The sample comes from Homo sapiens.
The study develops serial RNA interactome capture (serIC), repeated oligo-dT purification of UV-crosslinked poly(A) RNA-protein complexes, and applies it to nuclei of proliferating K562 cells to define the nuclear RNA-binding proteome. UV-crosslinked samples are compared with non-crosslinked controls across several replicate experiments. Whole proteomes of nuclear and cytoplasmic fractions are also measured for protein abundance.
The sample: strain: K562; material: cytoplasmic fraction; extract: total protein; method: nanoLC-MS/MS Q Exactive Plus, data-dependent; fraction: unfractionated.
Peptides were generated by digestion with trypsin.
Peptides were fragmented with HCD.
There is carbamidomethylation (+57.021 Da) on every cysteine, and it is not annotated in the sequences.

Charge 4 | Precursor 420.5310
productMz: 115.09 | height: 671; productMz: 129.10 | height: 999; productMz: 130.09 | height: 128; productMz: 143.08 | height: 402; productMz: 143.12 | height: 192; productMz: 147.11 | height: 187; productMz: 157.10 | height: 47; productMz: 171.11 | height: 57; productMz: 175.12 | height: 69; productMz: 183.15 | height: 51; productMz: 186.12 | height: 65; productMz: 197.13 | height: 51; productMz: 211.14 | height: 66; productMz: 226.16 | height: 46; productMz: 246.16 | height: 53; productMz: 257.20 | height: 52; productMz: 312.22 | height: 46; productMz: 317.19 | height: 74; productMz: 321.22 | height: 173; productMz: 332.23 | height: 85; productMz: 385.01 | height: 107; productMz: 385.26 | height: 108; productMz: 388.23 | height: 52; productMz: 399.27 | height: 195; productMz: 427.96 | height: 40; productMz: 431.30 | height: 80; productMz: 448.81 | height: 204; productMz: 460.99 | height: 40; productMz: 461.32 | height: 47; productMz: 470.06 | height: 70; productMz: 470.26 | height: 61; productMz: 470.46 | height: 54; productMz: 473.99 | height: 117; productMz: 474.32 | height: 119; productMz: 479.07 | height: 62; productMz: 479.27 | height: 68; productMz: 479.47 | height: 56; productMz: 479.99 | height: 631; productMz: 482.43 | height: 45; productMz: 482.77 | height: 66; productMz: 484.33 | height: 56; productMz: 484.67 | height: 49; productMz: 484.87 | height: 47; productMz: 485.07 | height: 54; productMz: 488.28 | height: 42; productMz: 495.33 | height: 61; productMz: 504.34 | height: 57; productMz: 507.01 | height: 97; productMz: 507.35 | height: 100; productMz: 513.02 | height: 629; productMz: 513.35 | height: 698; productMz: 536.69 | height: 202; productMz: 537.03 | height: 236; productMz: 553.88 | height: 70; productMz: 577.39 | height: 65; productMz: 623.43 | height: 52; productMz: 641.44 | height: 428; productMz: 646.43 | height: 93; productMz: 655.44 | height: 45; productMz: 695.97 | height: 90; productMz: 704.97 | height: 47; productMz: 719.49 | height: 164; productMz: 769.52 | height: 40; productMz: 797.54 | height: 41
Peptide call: AAVGVKKQKKPLVGKK [0.99]
Calculated monoisotopic mass: 1678.0981 Da | Precursor mass error: -1.9 ppm | Explained intensity: 74% | Source protein: Large ribosomal subunit protein uL4 (RPL4, P36578) | Residues: 385-400 | Species: Homo sapiens | Stretches of unproven order: Q8-K9, P11-L12, G14-K15
Fragment assignments: {"147.11": "y1", "332.23": "y3", "431.30": "y4", "641.44": "y6", "321.22": "y6++", "769.52": "y7", "385.26": "y7++", "513.35": "y9++", "577.39": "y10++", "427.96": "y11+++", "460.99": "y12+++", "719.49": "y13++", "479.99": "y13+++", "513.02": "y14+++", "385.01": "y14++++", "536.69": "y15+++", "143.08": "b2", "129.10": "y1-H2O", "130.09": "y1-NH3", "257.20": "y2-H2O", "115.09": "a2", "143.12": "internal AV-CO", "157.10": "internal VG", "171.11": "internal AV", "183.15": "internal PL-CO", "186.12": "internal GK", "211.14": "internal PL", "226.16": "internal KP", "484.33": "internal VKKQ", "495.33": "internal PLVGK", "461.32": "y12+++ M+1", "537.03": "y15+++ M+1"}